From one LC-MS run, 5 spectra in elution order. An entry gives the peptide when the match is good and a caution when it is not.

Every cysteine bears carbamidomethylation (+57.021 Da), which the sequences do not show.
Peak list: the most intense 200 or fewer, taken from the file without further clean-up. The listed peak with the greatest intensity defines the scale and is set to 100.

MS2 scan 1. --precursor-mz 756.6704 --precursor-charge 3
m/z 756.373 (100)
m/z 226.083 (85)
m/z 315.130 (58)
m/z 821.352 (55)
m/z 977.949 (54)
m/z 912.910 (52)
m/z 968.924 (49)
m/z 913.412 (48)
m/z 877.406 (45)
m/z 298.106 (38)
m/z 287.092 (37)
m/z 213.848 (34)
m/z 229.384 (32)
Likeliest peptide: (ac)-SNAEALNDNKNDEDEYKEK
P(correct): 60%
Close rivals: none
Peak assignments:
| m/z | ion |
|---|---|
| 877.41 | y14++ |
| 912.91 | y15++ |
| 315.13 | b3 |
| 968.92 | y16-NH3++ |
| 226.08 | b2-H2O |
| 298.11 | b3-NH3 |
| 913.41 | y15++ isotope |

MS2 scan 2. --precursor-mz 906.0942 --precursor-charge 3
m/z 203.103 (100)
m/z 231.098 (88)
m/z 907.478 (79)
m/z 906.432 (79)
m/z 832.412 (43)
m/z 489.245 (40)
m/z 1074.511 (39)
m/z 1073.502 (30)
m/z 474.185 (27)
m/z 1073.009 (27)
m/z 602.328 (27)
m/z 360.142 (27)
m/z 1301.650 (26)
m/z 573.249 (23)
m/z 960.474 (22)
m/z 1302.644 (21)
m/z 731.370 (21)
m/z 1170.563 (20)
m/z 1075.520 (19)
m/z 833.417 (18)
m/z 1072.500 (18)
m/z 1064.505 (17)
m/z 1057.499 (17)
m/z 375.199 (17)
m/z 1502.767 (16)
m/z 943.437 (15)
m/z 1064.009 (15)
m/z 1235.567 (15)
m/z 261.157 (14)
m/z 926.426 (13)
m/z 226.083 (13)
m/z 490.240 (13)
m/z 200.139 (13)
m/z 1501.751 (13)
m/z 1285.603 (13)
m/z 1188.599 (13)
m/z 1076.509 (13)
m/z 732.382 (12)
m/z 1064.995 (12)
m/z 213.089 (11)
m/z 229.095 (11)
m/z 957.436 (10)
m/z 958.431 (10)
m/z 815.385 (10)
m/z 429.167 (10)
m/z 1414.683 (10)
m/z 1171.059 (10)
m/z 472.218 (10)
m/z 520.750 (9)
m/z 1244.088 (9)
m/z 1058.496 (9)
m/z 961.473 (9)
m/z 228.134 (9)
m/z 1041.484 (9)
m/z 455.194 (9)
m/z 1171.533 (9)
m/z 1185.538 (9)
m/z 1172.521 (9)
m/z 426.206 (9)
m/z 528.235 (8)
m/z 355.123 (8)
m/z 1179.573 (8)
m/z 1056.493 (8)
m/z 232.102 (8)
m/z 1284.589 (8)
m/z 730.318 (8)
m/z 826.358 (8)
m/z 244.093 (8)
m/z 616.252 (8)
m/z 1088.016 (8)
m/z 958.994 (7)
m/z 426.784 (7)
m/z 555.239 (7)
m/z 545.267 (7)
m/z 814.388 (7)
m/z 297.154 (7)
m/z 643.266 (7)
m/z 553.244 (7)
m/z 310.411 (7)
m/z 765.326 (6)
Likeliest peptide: TEENVNNYNHSININQTEINNNK
P(correct): 99%
Close rivals: none
Modified residues: none; Mass error: +4.5 ppm; Share of listed intensity explained: 66%
Peak assignments:
| m/z | ion |
|---|---|
| 261.16 | y2 |
| 375.20 | y3 |
| 489.25 | y4 |
| 602.33 | y5 |
| 731.37 | y6 |
| 832.41 | y7 |
| 960.47 | y8 |
| 1074.51 | y9 |
| 1301.65 | y11 |
| 1501.75 | y13 |
| 1072.50 | y18++ |
| 231.10 | b2 |
| 360.14 | b3 |
| 474.19 | b4 |
| 573.25 | b5 |
| 765.33 | b13++ |
| 1171.53 | b20++ |
| 1285.60 | b22++ |
| 472.22 | y4-NH3 |
| 815.39 | y7-NH3 |
| 943.44 | y8-NH3 |
| 1056.49 | y9-H2O |
| 1057.50 | y9-NH3 |
| 1170.56 | y10-NH3 |
| 1064.01 | y18-NH3++ |
| 213.09 | b2-H2O |
| 555.24 | b5-H2O |
| 643.27 | b11-NH3++ |
| 203.10 | a2 |
| 200.14 | internal IN-CO |
| 226.08 | internal EN-H2O |
| 228.13 | internal IN |
| 229.10 | internal NN |
| 244.09 | internal EN |
| 232.10 | b2 isotope |
| 833.42 | y7 isotope |
| 961.47 | y8 isotope |
| 1058.50 | y9-NH3 isotope |
| 1064.51 | y18-NH3++ isotope |
| 1073.01 | y18++ isotope |
| 1073.50 | y18++ 2nd isotope |
| 1075.52 | y9 isotope |
| 1302.64 | y11 isotope |
| 1502.77 | y13 isotope |

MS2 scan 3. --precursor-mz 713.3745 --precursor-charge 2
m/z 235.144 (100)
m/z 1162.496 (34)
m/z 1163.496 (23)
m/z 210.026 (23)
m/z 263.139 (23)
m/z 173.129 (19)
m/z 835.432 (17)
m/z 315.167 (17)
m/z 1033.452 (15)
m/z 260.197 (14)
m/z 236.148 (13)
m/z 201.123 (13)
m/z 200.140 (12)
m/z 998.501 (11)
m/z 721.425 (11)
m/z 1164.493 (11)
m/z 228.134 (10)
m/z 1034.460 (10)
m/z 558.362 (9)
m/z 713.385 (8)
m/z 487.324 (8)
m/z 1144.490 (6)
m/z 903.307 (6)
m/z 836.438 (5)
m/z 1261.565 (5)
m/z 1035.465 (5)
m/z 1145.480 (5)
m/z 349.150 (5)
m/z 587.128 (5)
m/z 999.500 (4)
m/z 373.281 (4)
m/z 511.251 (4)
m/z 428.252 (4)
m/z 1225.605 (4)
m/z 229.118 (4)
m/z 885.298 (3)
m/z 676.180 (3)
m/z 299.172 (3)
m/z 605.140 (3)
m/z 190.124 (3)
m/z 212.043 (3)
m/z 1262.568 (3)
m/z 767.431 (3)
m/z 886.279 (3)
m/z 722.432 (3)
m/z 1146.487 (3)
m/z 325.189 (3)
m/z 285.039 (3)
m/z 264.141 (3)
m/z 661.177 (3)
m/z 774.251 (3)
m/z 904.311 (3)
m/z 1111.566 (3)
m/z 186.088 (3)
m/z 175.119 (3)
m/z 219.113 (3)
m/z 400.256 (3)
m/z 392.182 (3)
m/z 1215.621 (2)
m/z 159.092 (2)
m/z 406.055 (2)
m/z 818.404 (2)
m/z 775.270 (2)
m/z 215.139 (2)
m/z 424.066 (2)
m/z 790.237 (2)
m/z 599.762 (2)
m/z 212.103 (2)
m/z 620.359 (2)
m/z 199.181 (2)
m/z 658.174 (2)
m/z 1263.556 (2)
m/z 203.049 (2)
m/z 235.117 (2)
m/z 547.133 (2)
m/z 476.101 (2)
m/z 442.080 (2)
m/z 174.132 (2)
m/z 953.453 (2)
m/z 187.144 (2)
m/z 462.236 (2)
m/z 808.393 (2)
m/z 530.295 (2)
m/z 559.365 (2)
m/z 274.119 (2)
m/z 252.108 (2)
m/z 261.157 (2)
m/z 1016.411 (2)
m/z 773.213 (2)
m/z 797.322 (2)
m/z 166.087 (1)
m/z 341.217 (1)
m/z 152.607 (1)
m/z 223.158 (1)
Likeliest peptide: SINIYPNISYNK
P(correct): 99%
Close rivals: none
Modified residues: none; Mass error: +3.1 ppm; Share of listed intensity explained: 18%
Peak assignments:
| m/z | ion |
|---|---|
| 261.16 | y2 |
| 511.25 | y4 |
| 835.43 | y7 |
| 998.50 | y8 |
| 1111.57 | y9 |
| 1225.61 | y10 |
| 201.12 | b2 |
| 315.17 | b3 |
| 428.25 | b4 |
| 818.40 | y7-NH3 |
| 173.13 | a2 |
| 400.26 | a4 |
| 174.13 | a2 isotope |
| 836.44 | y7 isotope |
| 999.50 | y8 isotope |

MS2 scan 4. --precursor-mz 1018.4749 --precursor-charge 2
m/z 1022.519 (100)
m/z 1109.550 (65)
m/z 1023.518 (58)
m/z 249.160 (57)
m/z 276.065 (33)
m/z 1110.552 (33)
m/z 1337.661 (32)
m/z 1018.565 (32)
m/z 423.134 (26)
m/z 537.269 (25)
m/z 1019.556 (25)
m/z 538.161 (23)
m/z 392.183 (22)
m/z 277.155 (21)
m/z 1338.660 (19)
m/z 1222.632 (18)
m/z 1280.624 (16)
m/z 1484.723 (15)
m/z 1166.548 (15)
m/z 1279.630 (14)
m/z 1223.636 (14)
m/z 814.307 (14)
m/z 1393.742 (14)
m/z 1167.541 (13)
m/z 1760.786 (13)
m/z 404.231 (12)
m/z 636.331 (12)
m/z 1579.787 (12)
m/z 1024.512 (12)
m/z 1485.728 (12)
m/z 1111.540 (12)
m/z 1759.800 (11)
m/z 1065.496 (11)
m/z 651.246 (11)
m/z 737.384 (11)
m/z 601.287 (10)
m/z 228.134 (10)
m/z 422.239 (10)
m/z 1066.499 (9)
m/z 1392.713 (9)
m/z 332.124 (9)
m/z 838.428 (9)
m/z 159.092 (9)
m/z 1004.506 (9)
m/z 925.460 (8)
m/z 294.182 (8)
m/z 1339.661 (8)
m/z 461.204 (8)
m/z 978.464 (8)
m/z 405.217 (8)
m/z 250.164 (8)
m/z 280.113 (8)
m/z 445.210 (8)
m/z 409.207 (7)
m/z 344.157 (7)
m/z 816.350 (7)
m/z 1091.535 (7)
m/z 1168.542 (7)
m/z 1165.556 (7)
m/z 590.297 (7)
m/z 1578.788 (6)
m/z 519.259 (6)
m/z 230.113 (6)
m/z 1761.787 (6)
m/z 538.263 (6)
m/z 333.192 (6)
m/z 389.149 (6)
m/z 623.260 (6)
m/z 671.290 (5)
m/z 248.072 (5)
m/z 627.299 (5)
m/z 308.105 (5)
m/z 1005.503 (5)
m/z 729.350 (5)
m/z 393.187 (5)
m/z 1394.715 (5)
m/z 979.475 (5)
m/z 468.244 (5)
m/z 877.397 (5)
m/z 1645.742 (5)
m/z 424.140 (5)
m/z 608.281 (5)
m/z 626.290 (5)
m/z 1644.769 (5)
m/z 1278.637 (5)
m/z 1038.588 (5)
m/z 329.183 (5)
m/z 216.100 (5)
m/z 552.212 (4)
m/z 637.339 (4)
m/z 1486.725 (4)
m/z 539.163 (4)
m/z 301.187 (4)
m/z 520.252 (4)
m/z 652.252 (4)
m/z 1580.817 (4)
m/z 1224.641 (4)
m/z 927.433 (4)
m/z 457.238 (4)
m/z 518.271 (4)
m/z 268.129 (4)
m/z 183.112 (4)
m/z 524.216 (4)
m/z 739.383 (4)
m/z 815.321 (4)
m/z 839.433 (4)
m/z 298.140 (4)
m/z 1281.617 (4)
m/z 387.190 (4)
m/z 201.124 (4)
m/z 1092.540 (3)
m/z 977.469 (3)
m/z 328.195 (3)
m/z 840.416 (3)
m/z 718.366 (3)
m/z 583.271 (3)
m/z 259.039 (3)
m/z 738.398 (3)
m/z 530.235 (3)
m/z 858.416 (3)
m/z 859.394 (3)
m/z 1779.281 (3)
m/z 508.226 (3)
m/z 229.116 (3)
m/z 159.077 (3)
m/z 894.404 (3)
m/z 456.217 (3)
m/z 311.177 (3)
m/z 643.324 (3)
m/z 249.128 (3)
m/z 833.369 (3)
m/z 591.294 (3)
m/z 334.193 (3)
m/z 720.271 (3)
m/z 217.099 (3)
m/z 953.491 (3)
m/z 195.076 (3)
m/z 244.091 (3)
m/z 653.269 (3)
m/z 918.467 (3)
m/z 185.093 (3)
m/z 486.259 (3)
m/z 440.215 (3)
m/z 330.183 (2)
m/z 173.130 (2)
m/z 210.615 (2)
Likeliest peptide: YIDCFDLSPSTTVDQFK
P(correct): 99%
Close rivals: none
Modified residues: only the fixed ones; Mass error: +5.3 ppm; Share of listed intensity explained: 60%
Peak assignments:
| m/z | ion |
|---|---|
| 294.18 | y2 |
| 422.24 | y3 |
| 537.27 | y4 |
| 636.33 | y5 |
| 737.38 | y6 |
| 838.43 | y7 |
| 925.46 | y8 |
| 1022.52 | y9 |
| 1109.55 | y10 |
| 1222.63 | y11 |
| 1337.66 | y12 |
| 1484.72 | y13 |
| 1644.77 | y14 |
| 1759.80 | y15 |
| 277.16 | b2 |
| 392.18 | b3 |
| 552.21 | b4 |
| 814.31 | b6 |
| 405.22 | y3-NH3 |
| 519.26 | y4-H2O |
| 1004.51 | y9-H2O |
| 1091.54 | y10-H2O |
| 249.16 | a2 |
| 524.22 | a4 |
| 173.13 | internal LS-CO |
| 183.11 | internal LS-H2O |
| 185.09 | internal SP |
| 201.12 | internal LS |
| 216.10 | internal DQ-CO |
| 244.09 | internal DQ |
| 248.07 | internal DC-CO |
| 276.07 | internal DC |
| 280.11 | internal CF-CO |
| 308.11 | internal CF |
| 387.19 | internal PSTT |
| 389.15 | internal IDC |
| 423.13 | internal DCF |
| 486.26 | internal PSTTV |
| 538.16 | internal DCFD |
| 601.29 | internal PSTTVD |
| 250.16 | a2 isotope |
| 393.19 | b3 isotope |
| 424.14 | internal DCF isotope |
| 539.16 | internal DCFD isotope |
| 637.34 | y5 isotope |
| 839.43 | y7 isotope |
| 1005.50 | y9-H2O isotope |
| 1023.52 | y9 isotope |
| 1024.51 | y9 2nd isotope |
| 1092.54 | y10-H2O isotope |
| 1110.55 | y10 isotope |
| 1223.64 | y11 isotope |
| 1224.64 | y11 2nd isotope |
| 1338.66 | y12 isotope |
| 1339.66 | y12 2nd isotope |
| 1485.73 | y13 isotope |
| 1486.73 | y13 2nd isotope |
Probably mixed in: INTQWLLTSGTTEANAWK (2+, m/z 1017.52): b2 228.13, b3 329.18, y2 333.19, y3 404.23, b4 457.24, y4 518.27, b5 643.32, y9 977.47, y11 1165.56, y12 1278.64

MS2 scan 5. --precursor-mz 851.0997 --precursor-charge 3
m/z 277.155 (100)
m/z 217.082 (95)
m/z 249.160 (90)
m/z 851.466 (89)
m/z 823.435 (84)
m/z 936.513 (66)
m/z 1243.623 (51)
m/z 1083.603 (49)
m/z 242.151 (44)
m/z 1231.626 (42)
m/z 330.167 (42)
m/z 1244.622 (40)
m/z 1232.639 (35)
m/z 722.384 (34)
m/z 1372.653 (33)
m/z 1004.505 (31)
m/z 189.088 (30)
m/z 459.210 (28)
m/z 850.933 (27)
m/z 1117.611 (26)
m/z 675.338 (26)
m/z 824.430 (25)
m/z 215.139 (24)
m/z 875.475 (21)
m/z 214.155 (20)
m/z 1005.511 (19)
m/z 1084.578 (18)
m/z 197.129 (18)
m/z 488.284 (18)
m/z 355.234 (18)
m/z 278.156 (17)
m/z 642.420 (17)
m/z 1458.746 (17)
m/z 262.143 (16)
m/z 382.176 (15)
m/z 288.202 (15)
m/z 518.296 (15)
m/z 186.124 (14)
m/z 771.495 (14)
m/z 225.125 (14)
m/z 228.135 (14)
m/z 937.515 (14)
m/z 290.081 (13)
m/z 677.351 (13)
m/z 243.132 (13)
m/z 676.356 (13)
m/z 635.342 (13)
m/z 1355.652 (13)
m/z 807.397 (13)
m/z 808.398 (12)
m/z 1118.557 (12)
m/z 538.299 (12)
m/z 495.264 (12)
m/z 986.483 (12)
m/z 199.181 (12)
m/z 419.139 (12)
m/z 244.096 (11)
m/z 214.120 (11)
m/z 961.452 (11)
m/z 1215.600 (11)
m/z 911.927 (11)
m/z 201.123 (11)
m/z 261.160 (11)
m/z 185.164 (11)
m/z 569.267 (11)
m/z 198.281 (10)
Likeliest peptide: YLIQITDMDNLNIETVHYLDK
P(correct): 90%
Close rivals: none
Modified residues: none; Mass error: +3.8 ppm; Share of listed intensity explained: 29%
Peak assignments:
| m/z | ion |
|---|---|
| 262.14 | y2 |
| 675.34 | y5 |
| 875.48 | y7 |
| 1004.51 | y8 |
| 1117.61 | y9 |
| 1231.63 | y10 |
| 1458.75 | y12 |
| 277.16 | b2 |
| 518.30 | b4 |
| 986.48 | y8-H2O |
| 961.45 | b8-NH3 |
| 249.16 | a2 |
| 355.23 | internal LIQ |
| 278.16 | b2 isotope |
| 1005.51 | y8 isotope |
| 1232.64 | y10 isotope |
Probably mixed in: SELECFITSFNNLK (2+, m/z 851.41): b2 217.08, b3 330.17, b4 459.21, y4 488.28, y6 722.38, y7 823.44, y8 936.51, y11 1372.65

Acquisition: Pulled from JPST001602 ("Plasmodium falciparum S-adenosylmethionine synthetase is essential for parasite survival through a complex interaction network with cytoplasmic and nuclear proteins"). Recorded for this sample: organism: Plasmodium falciparum; strain: NF54; extract: streptavidin pull-down of biotinylated proteins; method: nanoLC-MS/MS Orbitrap Exploris 480 DDA positive mode. The sample was digested using trypsin. Peptides were fragmented with HCD.